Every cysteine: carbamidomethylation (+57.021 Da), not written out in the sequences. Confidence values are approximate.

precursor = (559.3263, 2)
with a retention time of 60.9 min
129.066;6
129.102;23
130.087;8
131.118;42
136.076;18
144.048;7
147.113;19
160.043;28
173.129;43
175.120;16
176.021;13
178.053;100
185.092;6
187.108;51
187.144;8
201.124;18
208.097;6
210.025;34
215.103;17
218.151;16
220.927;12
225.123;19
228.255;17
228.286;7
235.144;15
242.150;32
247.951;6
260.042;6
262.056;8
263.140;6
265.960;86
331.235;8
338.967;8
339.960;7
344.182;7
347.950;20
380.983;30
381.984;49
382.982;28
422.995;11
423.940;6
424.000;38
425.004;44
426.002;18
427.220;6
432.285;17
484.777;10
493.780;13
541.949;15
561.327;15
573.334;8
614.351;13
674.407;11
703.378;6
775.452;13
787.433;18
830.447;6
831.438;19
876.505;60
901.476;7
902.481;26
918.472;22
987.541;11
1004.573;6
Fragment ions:
y1 147.113
y2 218.151
y3 331.235
y4 432.285
y5 561.327
y6 674.407
y7 775.452
y8 876.505
y9 1004.573
b2 242.150
b7 787.433
y1-H2O 129.102
y1-NH3 130.087
y2-NH3 201.124
y9-NH3 987.541
y9-H2O++ 493.780
b2-NH3 225.123
b4-NH3 427.220
int(TLE) 344.182
ID: IQTTLETLAK (99%)
Mods: none | Chemical formula: C49H88N12O17 | Precursor error: -0.9 ppm | Matched intensity: 25% | Bond coverage: 9 of 9 | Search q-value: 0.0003 | Residues the ladder does not order: none

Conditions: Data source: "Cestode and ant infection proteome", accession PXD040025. The sample is from Temnothorax nylanderi. Digestion protease: trypsin. These are HCD spectra acquired on Q Exactive HF.